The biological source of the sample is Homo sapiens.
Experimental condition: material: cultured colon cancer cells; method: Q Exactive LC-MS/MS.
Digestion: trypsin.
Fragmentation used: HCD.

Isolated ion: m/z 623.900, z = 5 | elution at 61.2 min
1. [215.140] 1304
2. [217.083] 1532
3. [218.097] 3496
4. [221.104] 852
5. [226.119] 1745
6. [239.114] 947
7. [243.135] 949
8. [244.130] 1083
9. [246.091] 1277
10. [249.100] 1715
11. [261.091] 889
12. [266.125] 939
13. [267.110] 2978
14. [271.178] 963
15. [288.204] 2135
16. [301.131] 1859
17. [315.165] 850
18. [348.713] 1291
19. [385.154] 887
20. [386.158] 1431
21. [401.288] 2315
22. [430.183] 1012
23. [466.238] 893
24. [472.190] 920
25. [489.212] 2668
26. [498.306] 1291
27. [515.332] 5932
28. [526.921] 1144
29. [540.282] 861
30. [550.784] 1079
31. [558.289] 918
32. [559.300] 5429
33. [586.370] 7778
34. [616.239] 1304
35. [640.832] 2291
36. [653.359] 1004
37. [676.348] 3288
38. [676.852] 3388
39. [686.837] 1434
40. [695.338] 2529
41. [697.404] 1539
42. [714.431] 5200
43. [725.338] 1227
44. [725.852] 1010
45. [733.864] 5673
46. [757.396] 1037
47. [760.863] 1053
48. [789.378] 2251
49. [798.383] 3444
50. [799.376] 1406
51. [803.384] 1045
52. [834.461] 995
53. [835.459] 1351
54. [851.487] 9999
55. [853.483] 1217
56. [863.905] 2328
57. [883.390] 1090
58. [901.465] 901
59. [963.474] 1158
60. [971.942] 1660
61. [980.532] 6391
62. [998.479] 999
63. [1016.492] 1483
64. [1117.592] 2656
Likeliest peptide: NMKDAKDKLESEMEDAYHEHQANLLR (prob. 99%)
Mods: none
Molecular formula: C130H207N39O46S2
Monoisotopic mass: 3114.4499 Da
Intensity explained: 80%
Protein's organism: Homo sapiens
Order not fixed by the main ion series: N1-M2, K3-D4, A5-D7, L9-E10, S11-E12, L25-R26
Explained peaks: 288.20 -> y2+ | 401.29 -> y3+ | 515.33 -> y4+ | 586.37 -> y5+ | 714.43 -> y6+ | 851.49 -> y7+ | 980.53 -> y8+ | 1117.59 -> y9+ | 559.30 -> y9++ | 640.83 -> y10++ | 676.35 -> y11++ | 733.86 -> y12++ | 798.38 -> y13++ | 863.91 -> y14++ | 971.94 -> y16++ | 246.09 -> b2+ | 489.21 -> b4+ | 803.38 -> b7+ | 466.24 -> b8++ | 695.34 -> b12++ | 760.86 -> b13++ | 271.18 -> y2-NH3+ | 498.31 -> y4-NH3+ | 697.40 -> y6-NH3+ | 834.46 -> y7-NH3+ | 550.78 -> y9-NH3++ | 789.38 -> y13-H2O++ | 472.19 -> b4-NH3+ | 218.10 -> a2+ | 215.14 -> int(LE-CO) | 217.08 -> int(ES) | 239.11 -> int(HE-CO) | 243.14 -> int(LE) | 244.13 -> int(KD) | 249.10 -> int(HE-H2O) | 261.09 -> int(EM) | 266.13 -> int(HQ) | 267.11 -> int(HE) | 301.13 -> int(YH) | 315.17 -> int(KDA) | 676.85 -> y11++ iso1